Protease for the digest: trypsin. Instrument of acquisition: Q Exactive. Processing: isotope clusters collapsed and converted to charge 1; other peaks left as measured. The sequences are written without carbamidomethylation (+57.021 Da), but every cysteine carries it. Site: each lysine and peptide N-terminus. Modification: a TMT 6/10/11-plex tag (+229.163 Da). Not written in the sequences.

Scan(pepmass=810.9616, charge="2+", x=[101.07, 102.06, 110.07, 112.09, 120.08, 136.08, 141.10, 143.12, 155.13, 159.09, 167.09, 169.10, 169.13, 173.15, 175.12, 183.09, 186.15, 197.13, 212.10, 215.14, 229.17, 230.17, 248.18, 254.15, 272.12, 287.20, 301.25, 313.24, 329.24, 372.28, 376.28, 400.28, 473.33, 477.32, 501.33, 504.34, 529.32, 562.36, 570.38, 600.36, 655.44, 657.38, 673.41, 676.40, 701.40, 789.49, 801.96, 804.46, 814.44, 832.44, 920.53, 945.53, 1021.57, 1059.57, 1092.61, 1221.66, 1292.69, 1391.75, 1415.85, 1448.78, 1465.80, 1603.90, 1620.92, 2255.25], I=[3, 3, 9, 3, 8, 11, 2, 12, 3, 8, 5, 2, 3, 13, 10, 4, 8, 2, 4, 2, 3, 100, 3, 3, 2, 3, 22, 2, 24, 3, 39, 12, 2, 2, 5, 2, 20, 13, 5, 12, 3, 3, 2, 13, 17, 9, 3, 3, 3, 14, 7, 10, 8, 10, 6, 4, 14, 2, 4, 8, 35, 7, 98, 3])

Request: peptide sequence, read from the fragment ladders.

From precursor m/z 810.9616 and charge 2+, the neutral mass comes to 1619.909 Da.

Take water plus a proton (19.018) as the start and read the y series from the C-terminus:
y1 376.28: +357.26 = K(+229.16)
y2 562.36: +186.08 = W
y3 676.40: +114.04 = N
y4 789.49: +113.09 = L/I
y5 920.53: +131.04 = M
y6 1021.57: +101.04 = T
y7 1092.61: +71.04 = A
y8 1221.66: +129.05 = E
y9 1292.69: +71.03 = A
Final y -> MH+: 328.23 = V with the terminal +229.16

The b series goes from the N-terminus, and its starting value is a proton (1.007):
b1 329.24: +328.23 = V with the terminal +229.16
b2 400.28: +71.04 = A
b3 529.32: +129.04 = E
b4 600.36: +71.04 = A
b5 701.40: +101.04 = T
b6 832.44: +131.04 = M
b7 945.53: +113.09 = L/I
b8 1059.57: +114.04 = N
Gap from the last b ion to MH+ - H2O: 543.34 = possibly K(+229.16) + W (order not shown)

The spectrum matches VAEATMLNWK, whose calculated mass is 1619.911 Da. The masses do not tell L from I, so that choice is not read from the ladders.

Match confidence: 0.99
Assignments: 230.17 (cleaved tag); 1620.92 (precursor); 376.28 (y1); 329.24 (b1); 301.25 (a1); 529.32 (b3); 701.40 (b5); 1292.69 (y9); 832.44 (b6); 562.36 (y2); 676.40 (y3); 400.28 (b2); 600.36 (b4); 1059.57 (b8); 945.53 (b7); 789.49 (y4); 159.09 (immonium W); 1021.57 (y6); 920.53 (y5); 1092.61 (y7); 501.33 (a3); 1221.66 (y8); 814.44 (b6-H2O); 102.06 (immonium E); 372.28 (a2); 801.96 (precursor-H2O^2+); 804.46 (a6); 673.41 (a5)